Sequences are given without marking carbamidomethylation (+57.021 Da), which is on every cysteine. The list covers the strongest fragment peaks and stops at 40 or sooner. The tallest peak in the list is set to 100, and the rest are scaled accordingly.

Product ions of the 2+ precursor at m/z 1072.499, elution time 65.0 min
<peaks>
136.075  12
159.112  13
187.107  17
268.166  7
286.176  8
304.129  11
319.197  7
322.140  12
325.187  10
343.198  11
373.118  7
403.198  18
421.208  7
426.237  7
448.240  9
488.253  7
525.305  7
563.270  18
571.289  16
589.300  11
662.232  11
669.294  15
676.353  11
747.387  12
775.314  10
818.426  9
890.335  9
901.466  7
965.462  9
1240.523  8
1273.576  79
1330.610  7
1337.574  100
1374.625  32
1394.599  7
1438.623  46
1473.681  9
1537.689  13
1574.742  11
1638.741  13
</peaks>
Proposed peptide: SVVGYTVTPCDM[Oxidation]AAIDETAK
Confidence: 0.99
Modified residues: oxidation on M12; Chemical formula: C90H146N22O34S2; Monoisotopic mass: 2142.9813 Da; Share of listed intensity explained: 89%; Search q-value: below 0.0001; Protein match: Gliding-associated protein 45 (GAP45, Q7Z289); Residues: 192-211; Species: Toxoplasma gondii; Order not shown by the fragments: S1-V2, C10-D11, T18-K20
Assignments:
136.08	Imm-Y
159.11	a2
187.11	b2
268.17	b3-H2O
286.18	b3
304.13	internal GYT-H2O
319.20	y3
322.14	internal GYT
325.19	b4-H2O
343.20	b4
373.12	internal PCD
403.20	internal M[Oxidation]AAI
421.21	internal VGYT
448.24	y4
488.25	b5-H2O
563.27	y5
589.30	b6-H2O
662.23	internal PCDM[Oxidation]AA
669.29	y12++
676.35	y6
747.39	y7
818.43	y8
901.47	y9-CH4SO
965.46	y9
1240.52	y11
1273.58	y12-CH4SO
1337.57	y12
1374.63	y13-CH4SO
1438.62	y13
1537.69	y14
1574.74	y15-CH4SO
1638.74	y15

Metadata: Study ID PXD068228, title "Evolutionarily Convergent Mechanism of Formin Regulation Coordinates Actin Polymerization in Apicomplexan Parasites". Organism of origin: Toxoplasma gondii ME49. Sample conditions: strain: ME49; extract: in-gel tryptic digest. Digested with trypsin. The peptides were measured on Orbitrap Eclipse.